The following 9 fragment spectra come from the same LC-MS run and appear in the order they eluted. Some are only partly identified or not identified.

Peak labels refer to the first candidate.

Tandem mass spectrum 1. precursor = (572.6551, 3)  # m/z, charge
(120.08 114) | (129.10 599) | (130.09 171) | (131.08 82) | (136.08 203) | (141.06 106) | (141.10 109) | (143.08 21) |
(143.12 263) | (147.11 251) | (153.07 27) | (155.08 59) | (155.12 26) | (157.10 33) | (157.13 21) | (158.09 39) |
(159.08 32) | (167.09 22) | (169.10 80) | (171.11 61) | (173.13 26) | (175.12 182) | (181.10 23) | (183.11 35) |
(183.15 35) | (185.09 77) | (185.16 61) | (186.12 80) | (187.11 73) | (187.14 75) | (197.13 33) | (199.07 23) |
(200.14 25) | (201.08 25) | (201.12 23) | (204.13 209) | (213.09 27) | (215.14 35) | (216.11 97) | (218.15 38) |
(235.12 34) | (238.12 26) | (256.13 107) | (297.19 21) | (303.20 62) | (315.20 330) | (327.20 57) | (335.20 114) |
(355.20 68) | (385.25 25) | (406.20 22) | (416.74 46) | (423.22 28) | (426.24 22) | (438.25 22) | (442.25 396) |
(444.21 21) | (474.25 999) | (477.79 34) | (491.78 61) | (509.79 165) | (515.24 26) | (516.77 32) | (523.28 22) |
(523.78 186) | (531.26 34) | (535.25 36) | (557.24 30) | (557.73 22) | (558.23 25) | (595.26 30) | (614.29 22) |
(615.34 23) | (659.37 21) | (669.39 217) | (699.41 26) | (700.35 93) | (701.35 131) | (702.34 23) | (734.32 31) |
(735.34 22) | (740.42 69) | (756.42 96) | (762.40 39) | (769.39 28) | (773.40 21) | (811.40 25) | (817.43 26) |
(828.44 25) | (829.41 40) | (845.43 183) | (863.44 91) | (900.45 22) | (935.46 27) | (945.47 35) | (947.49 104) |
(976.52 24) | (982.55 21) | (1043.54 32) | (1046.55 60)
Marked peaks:
y1 147.11
y2 218.15
y3 315.20
y7 669.39
y7 2+ 335.20
y8 740.42
y10 2+ 477.79
b8 762.40
b9 863.44
b10 976.52
y1-H2O 129.10
y1-NH3 130.09
y2-H2O 200.14
y2-NH3 201.12
y3-H2O 297.19
b3-H2O 2+ 157.10
b9-H2O 845.43
b9-H2O 2+ 423.22
a3 303.20
internal-APS-H2O 238.12
internal-APS 256.13
internal-PSAV 355.20
Peptide call: KTTATTSATLAPSAVPAK
Probability correct: 90%
Monoisotopic mass: 1714.9465 Da | Mass error: -1.8 ppm | Matched intensity: 31% | From protein: Uncharacterized protein (PTTT1_LOCUS15078, A0A8J9T0A1) | Residues whose order the peaks leave open: K1-A8, P12-V15

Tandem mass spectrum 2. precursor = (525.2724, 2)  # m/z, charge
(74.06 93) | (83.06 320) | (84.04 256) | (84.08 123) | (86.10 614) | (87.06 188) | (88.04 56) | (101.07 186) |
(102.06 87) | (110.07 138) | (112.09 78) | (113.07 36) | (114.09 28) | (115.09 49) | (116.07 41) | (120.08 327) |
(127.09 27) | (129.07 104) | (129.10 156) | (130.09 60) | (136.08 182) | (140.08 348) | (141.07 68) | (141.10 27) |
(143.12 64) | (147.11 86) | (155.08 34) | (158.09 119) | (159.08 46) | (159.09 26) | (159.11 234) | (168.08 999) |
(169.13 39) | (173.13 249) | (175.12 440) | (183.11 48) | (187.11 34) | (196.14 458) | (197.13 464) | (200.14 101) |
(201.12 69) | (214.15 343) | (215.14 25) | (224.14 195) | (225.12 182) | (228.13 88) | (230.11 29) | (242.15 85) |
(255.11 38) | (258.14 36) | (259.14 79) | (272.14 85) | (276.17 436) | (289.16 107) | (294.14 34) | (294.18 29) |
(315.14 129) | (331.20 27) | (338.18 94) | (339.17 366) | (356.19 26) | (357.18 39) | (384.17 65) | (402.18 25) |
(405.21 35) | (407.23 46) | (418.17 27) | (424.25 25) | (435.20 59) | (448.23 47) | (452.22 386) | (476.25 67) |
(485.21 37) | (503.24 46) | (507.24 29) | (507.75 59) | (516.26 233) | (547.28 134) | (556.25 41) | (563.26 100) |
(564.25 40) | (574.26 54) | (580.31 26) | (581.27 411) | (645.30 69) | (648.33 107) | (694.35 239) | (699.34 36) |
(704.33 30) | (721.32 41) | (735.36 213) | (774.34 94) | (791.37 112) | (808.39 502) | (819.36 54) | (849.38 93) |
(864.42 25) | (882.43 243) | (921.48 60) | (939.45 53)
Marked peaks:
y1 175.12
y2 289.16
y3 452.22
y4 581.27
y5 694.35
y6 808.39
y7 921.48
b2 242.15
b3 356.19
y1-NH3 158.09
y2-NH3 272.14
y3-NH3 435.20
y4-H2O 563.26
y6-NH3 791.37
b2-H2O 224.14
b2-NH3 225.12
b3-H2O 338.18
b3-NH3 339.17
b5-H2O 580.31
a1 101.07
a2 214.15
precursor-H2O 2+ 516.26
internal-NLE 357.18
immonium E-H2O 84.04
immonium L/I 86.10
immonium N 87.06
immonium E 102.06
immonium R-NH3 112.09
immonium Y 136.08
Peptide call: QLNLEYNR
Probability correct: 99%
Monoisotopic mass: 1048.5302 Da | Mass error: +0.1 ppm | Matched intensity: 43% | From protein: ATP synthase gamma chain, chloroplastic (ATPC, Q41075) | Residues whose order the peaks leave open: none

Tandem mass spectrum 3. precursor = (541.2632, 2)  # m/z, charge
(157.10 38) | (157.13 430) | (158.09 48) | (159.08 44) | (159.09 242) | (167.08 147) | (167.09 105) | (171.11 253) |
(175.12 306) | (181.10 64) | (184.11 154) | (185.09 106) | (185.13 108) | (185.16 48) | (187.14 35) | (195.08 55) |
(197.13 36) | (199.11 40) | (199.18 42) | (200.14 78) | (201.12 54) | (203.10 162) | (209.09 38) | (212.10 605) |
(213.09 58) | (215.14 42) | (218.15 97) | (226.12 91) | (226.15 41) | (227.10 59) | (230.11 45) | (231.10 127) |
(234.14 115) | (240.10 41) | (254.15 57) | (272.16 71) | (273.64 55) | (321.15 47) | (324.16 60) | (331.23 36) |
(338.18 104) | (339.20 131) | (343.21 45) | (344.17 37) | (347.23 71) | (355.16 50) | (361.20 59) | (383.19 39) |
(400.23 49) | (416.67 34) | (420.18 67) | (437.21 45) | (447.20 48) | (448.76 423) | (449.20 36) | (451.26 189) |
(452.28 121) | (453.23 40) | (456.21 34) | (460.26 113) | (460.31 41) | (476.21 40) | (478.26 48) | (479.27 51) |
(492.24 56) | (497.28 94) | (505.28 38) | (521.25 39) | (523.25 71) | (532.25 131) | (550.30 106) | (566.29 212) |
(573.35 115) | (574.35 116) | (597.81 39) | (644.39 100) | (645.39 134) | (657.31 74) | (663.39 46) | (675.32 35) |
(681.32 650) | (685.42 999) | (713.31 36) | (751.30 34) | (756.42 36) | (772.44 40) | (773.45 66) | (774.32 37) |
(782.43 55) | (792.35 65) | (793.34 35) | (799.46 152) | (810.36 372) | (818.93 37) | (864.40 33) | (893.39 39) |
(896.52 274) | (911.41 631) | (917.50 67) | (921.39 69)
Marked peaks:
y1 175.12
y2 338.18
y3 451.26
y4 566.29
y5 681.32
y6 810.36
y7 911.41
y7 2+ 456.21
b2 171.11
b3 272.16
y1-NH3 158.09
y2-NH3 321.15
y6-H2O 792.35
y7-H2O 893.39
y7-H2O 2+ 447.20
b3-H2O 254.15
b4-H2O 383.19
precursor-H2O 2+ 532.25
Peptide call: GLTEDDLYR
Probability correct: 99%
Monoisotopic mass: 1080.5088 Da | Mass error: +2.9 ppm | Matched intensity: 29% | From protein: ATP-dependent protease ATPase subunit HslU (PHATR_41790, B5Y4Z9) | Residues whose order the peaks leave open: G1-L2

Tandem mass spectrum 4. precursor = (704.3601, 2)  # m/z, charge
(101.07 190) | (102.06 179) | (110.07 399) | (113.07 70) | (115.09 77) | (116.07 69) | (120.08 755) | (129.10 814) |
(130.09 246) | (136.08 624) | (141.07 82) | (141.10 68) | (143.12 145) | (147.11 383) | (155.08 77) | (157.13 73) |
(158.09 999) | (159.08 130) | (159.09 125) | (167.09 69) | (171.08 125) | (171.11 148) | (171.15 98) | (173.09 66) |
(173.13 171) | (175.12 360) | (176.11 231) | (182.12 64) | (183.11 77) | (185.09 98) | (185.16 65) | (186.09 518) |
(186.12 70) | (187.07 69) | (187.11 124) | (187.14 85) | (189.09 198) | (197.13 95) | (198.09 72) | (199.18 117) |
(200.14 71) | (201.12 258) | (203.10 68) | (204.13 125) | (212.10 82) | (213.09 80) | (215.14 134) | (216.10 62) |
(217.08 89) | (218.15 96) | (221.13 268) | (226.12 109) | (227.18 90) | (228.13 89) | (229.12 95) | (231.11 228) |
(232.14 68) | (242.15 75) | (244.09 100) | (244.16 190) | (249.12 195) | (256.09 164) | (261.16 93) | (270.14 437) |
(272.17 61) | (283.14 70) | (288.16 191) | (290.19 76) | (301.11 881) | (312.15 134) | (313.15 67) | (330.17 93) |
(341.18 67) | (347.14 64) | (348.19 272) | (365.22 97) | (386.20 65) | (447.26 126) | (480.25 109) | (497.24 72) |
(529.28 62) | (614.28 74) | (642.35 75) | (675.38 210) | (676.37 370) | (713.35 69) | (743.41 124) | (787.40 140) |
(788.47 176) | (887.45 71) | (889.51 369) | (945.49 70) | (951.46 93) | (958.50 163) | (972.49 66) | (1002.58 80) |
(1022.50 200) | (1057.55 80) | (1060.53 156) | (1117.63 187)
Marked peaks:
y1 147.11
y2 261.16
y4 447.26
y8 945.49
b2 249.12
b3 348.19
b9 1060.53
y1-H2O 129.10
y1-NH3 130.09
y3-H2O 330.17
b2-H2O 231.11
a2 221.13
immonium Q 101.07
immonium E 102.06
immonium F 120.08
Peptide call: FTVDQEQLVSNK
Probability correct: 99%
Monoisotopic mass: 1406.7042 Da | Mass error: +1.1 ppm | Matched intensity: 24% | From protein: Ribonucleoside-diphosphate reductase (PHATRDRAFT_42726, B7FPB6) | Residues whose order the peaks leave open: F1-T2, Q5-L8

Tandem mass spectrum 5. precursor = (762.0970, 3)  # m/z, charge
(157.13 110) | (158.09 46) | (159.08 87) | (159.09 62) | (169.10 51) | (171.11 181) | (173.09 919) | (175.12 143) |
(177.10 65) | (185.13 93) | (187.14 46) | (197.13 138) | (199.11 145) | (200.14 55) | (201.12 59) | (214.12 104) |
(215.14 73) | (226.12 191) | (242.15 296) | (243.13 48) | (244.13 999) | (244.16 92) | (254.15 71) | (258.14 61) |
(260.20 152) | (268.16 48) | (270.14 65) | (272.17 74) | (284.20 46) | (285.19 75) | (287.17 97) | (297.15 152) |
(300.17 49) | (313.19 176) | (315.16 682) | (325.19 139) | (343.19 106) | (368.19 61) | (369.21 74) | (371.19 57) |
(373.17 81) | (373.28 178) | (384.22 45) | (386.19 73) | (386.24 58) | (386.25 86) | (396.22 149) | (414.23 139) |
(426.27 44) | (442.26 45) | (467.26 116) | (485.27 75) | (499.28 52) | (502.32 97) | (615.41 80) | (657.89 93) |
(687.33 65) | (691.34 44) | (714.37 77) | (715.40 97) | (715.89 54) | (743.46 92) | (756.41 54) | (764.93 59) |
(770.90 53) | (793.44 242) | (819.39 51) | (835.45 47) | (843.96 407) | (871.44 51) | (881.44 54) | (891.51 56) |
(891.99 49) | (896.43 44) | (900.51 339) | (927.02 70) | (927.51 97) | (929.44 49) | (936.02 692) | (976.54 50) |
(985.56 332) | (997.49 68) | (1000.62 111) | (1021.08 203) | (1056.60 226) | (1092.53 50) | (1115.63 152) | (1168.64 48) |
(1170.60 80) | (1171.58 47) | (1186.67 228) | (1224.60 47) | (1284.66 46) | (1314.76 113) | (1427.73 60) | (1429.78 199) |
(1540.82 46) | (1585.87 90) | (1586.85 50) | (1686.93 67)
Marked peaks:
y2 260.20
y3 373.28
y3 2+ 187.14
y4 502.32
y5 615.41
y6 743.46
y8 1000.62
y9 1115.63
y10 1186.67
y11 1314.76
y11 2+ 657.89
y12 1429.78
y12 2+ 715.40
y13 2+ 764.93
y14 1585.87
y14 2+ 793.44
y15 1686.93
y15 2+ 843.96
y16 2+ 900.51
y17 2+ 936.02
y18 2+ 985.56
y19 2+ 1021.08
y20 2+ 1056.60
b2 173.09
b3 244.13
b4 315.16
b5 414.23
b6 485.27
b9 756.41
b14 1284.66
b17 2+ 835.45
b18 2+ 891.99
y10-H2O 1168.64
y16-H2O 2+ 891.51
y17-H2O 2+ 927.02
y17-NH3 2+ 927.51
y18-H2O 2+ 976.54
b3-H2O 226.12
b4-H2O 297.15
b5-H2O 396.22
b6-H2O 467.26
a4 287.17
a5 386.24
internal-AL-CO 157.13
internal-TG 159.08
internal-AV 171.11
internal-AL 185.13
internal-LT-H2O 197.13
internal-KA 200.14
internal-AAA 214.12
internal-LT 215.14
internal-QL 242.15
internal-LE 243.13
internal-EK 258.14
internal-VAL 284.20
internal-AAAV 313.19
internal-VDK 343.19
internal-QLE 371.19
internal-DEK 373.17
Peptide call: TAAAVALTGVDKADEKQLELLK
Probability correct: 99%
Monoisotopic mass: 2283.2686 Da | Mass error: +0.3 ppm | Matched intensity: 79% | From protein: 60S ribosomal protein L7a (PHATRDRAFT_23079, B7GA10) | Residues whose order the peaks leave open: T1-A2, E15-K16, L21-K22

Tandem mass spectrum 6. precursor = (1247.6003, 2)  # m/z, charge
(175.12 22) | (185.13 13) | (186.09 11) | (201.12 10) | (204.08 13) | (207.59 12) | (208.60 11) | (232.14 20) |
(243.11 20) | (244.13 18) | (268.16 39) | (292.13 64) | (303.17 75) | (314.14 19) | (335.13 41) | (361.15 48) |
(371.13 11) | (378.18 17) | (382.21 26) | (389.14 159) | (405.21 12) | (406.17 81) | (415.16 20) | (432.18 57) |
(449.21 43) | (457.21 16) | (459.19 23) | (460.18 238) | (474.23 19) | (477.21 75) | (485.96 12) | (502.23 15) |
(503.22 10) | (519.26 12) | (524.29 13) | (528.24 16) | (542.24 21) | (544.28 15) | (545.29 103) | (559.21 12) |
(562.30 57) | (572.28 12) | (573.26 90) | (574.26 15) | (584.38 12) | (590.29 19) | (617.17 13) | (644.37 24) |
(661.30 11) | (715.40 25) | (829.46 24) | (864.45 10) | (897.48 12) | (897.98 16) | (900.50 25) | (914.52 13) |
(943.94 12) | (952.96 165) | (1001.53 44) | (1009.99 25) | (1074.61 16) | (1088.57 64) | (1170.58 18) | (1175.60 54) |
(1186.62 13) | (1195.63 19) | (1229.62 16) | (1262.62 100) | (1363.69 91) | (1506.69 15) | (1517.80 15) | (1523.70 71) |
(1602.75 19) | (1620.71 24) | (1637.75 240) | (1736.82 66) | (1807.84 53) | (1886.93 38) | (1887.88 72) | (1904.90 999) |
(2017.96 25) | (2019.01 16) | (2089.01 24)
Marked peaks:
y1 175.12
y2 232.14
y3 303.17
y5 545.29
y6 644.37
y7 715.40
y8 829.46
y9 900.50
y10 1001.53
y11 1088.57
y12 1175.60
y13 1262.62
y14 1363.69
y15 1523.70
y16 1637.75
y17 1736.82
y18 1807.84
y19 1904.90
y19 2+ 952.96
y20 2017.96
y21 2089.01
b2 186.09
b3 243.11
b4 406.17
b5 477.21
b6 590.29
y15-NH3 1506.69
y16-NH3 1620.71
y19-H2O 1886.93
y19-NH3 1887.88
y19-H2O 2+ 943.94
b4-NH3 389.14
b5-H2O 459.19
b5-NH3 460.18
b6-H2O 572.28
b6-NH3 573.26
a4 378.18
a5 449.21
a6 562.30
internal-AI 185.13
internal-PAV 268.16
internal-GYA 292.13
internal-NGY 335.13
internal-PAVN 382.21
internal-GYAI 405.21
internal-PAVNC[Carbamidomethyl] 542.24
Peptide call: ANGYAIPAVNC[Carbamidomethyl]TSSSTANAVLEAGR
Probability correct: 98%
Monoisotopic mass: 2493.1918 Da | Mass error: -2.3 ppm | Matched intensity: 85% | From protein: fructose-bisphosphate aldolase (Fba3, B7G4R3) | Residues whose order the peaks leave open: A1-N2, L21-E22

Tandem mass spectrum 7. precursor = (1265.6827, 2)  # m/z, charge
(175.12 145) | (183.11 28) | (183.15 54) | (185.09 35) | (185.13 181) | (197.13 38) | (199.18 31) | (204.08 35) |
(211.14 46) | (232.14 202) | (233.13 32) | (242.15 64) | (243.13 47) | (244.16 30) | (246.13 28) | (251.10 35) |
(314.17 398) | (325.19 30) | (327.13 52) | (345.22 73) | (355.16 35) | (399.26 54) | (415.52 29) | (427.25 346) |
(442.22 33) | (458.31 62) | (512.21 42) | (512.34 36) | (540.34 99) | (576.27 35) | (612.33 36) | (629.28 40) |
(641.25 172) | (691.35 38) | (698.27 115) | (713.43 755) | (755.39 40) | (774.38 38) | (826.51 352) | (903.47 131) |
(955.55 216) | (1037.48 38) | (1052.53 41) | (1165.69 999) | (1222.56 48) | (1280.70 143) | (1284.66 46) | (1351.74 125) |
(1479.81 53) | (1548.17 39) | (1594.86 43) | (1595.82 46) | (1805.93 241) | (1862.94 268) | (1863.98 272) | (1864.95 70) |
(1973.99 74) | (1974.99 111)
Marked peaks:
y1 175.12
y2 232.14
y3 345.22
y4 458.31
y7 713.43
y8 826.51
y9 955.55
y11 1165.69
y12 1280.70
y13 1351.74
y14 1479.81
y18 1805.93
y18 2+ 903.47
y19 1862.94
b2 185.13
b3 314.17
b4 427.25
b5 540.34
y20-NH3 1973.99
a4 399.26
a5 512.34
internal-PI-CO 183.15
internal-PS 185.09
internal-PI 211.14
internal-LQ 242.15
internal-IE 243.13
internal-PGGD 327.13
y20-NH3 13C 1974.99
Peptide call: AIELLQGPGGDQADPIELPSALLGR
Probability correct: 99%
Monoisotopic mass: 2529.3439 Da | Mass error: +2.8 ppm | Matched intensity: 77% | From protein: Uncharacterized protein (PHATRDRAFT_49015, B7G975) | Residues whose order the peaks leave open: A1-I2, P8-D11, P15-I16, P19-A21

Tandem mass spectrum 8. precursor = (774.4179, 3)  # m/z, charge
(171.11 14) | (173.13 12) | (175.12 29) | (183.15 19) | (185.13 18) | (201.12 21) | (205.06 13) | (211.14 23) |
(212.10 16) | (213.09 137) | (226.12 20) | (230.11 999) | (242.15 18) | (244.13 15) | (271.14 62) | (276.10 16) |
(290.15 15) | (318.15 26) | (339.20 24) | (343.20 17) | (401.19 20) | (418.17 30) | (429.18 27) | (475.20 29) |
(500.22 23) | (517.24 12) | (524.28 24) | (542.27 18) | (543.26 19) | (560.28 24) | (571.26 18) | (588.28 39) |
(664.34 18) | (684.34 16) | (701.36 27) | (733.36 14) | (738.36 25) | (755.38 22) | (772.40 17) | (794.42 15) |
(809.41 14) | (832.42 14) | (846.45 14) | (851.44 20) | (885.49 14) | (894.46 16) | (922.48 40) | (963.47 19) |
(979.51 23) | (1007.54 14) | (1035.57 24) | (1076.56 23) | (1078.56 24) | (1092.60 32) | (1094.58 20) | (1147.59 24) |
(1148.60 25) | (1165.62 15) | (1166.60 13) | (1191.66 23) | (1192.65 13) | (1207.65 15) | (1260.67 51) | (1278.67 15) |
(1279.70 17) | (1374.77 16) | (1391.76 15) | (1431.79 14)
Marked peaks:
y2 230.11
y3 343.20
b3 271.14
b4 418.17
b5 475.20
b6 588.28
b7 701.36
b8 772.40
b9 885.49
b14 2+ 755.38
y2-H2O 212.10
y2-NH3 213.09
b6-CH4SO 524.28
b6-NH3 571.26
b7-NH3 684.34
a6 560.28
internal-GI 171.11
internal-SL-CO 173.13
internal-IP-CO 183.15
internal-LA 185.13
internal-SL 201.12
internal-M[Oxidation]G 205.06
internal-IP 211.14
internal-GVS-H2O 226.12
internal-QL 242.15
internal-GVS 244.13
internal-QM[Oxidation] 276.10
internal-M[Oxidation]GI 318.15
Peptide call: AAQM[Oxidation]GILALMVHEQLGVSLIPN
Probability correct: 90%
Monoisotopic mass: 2320.2283 Da | Mass error: +1.5 ppm | Matched intensity: 68% | Residues whose order the peaks leave open: A1-Q3, M10-Q14, L15-L19, P21-N22

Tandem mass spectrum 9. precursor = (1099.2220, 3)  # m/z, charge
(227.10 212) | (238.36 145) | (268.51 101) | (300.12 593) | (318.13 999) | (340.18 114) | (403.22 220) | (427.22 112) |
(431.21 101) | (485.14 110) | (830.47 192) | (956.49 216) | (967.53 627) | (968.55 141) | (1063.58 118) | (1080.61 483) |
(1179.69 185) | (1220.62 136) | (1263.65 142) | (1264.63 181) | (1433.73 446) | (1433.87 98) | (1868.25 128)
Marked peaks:
y7 830.47
y8 967.53
y9 1080.61
y10 1179.69
y23 2+ 1263.65
b3 318.13
b4 431.21
y9-NH3 1063.58
b3-H2O 300.12
a4 403.22
internal-PE 227.10
internal-IPE 340.18
Peptide call: TTDIPELSAQDVSSEEATELVIHSLLENVR
Probability correct: 60%

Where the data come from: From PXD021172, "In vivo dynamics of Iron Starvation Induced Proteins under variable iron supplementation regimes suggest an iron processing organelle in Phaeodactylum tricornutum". The analysed material came from Phaeodactylum tricornutum. The study follows the in vivo localisation of fluorescently tagged iron starvation induced proteins in the diatom Phaeodactylum tricornutum under different iron sources and iron status. A global proteomic analysis compared iron-deficient cells with iron-deficient cells exposed to the siderophore-analogue gallium-desferrichrome (Ga(III)-DFCH) to identify cellular responses to siderophores. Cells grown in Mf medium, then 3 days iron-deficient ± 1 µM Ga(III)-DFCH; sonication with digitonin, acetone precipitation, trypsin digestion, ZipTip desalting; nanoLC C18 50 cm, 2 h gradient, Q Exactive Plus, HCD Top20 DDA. The enzyme used for digestion was trypsin. Data were collected on Q Exactive Plus.